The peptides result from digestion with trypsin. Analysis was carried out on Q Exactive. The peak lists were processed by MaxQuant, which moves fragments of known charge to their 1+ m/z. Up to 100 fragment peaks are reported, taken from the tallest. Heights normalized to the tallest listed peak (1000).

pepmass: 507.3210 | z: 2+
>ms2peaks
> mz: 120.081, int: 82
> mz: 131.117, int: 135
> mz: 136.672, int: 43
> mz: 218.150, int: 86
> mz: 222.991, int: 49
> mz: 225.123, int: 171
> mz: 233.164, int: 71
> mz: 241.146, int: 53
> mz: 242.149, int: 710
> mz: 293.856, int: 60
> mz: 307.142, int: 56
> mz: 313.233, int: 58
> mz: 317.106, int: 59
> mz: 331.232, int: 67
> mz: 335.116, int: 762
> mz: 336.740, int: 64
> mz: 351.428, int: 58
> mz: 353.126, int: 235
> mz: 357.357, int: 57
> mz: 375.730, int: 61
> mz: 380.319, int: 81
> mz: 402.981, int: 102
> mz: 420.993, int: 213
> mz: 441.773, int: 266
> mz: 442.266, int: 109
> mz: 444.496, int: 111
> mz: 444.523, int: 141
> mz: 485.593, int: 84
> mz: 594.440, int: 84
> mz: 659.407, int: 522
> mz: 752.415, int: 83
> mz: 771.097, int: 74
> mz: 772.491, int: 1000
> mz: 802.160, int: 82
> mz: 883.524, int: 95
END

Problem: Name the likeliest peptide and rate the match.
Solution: LQILNTIAK (prob. 0.99)

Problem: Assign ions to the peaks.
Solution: 218.150 = y2 +AK; 331.232 = y3 +I; 659.407 = y6 +LNT; 772.491 = y7 +I; 242.149 = b2 +LQ; 883.524 = y8-NH3; 441.773 = y8-H2O++; 442.266 = y8-NH3++; 225.123 = b2-NH3

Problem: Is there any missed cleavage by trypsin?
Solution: The peptide contains none.

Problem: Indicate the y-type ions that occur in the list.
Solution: y2, y3, y6 and y7.

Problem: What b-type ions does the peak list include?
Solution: b2.

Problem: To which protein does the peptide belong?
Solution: AP3-complex subunit beta-A (AP3BA, Q9M2T1), residues 459 to 467 (shared; other genes: 3).